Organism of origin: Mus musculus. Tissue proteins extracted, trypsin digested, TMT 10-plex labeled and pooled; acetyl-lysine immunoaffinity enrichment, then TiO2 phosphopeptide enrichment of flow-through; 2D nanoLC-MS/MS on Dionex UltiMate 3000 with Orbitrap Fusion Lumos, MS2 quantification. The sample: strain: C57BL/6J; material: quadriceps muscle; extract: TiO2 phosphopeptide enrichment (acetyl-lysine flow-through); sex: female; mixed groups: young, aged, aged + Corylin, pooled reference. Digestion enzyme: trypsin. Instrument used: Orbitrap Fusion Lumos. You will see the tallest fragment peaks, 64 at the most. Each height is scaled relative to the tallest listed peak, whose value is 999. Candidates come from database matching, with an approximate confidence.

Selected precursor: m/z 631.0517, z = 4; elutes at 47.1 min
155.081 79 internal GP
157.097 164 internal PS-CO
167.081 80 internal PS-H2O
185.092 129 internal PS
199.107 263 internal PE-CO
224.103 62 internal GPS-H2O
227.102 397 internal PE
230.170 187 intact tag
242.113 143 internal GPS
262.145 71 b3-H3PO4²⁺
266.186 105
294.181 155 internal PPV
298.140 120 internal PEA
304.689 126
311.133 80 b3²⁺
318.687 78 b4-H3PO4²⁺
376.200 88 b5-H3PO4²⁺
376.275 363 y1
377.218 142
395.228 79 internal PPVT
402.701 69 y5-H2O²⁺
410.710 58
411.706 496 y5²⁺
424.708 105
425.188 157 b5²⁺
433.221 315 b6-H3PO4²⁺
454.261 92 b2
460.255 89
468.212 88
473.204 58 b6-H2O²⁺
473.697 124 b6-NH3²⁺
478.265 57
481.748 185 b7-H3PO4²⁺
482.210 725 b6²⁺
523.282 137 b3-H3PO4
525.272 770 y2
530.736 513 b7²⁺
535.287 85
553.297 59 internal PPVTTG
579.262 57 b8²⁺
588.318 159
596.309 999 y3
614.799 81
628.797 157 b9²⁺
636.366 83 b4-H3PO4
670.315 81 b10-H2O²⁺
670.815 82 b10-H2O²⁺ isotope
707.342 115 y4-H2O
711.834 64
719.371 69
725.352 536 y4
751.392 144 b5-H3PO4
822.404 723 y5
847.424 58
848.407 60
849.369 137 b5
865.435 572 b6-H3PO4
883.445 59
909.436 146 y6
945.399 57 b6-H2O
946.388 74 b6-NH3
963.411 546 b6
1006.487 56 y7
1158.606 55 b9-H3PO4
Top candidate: [TMT6plex]-SHS[Phospho]LDNPPVTTGPSPEAC[Methylthio]K[TMT6plex], 80% / [TMT6plex]-S[Phospho]HSLDNPPVTTGPSPEAC[Methylthio]K[TMT6plex], 20%
The doubt is over which residue is modified.
Observed mass: 2520.178 Da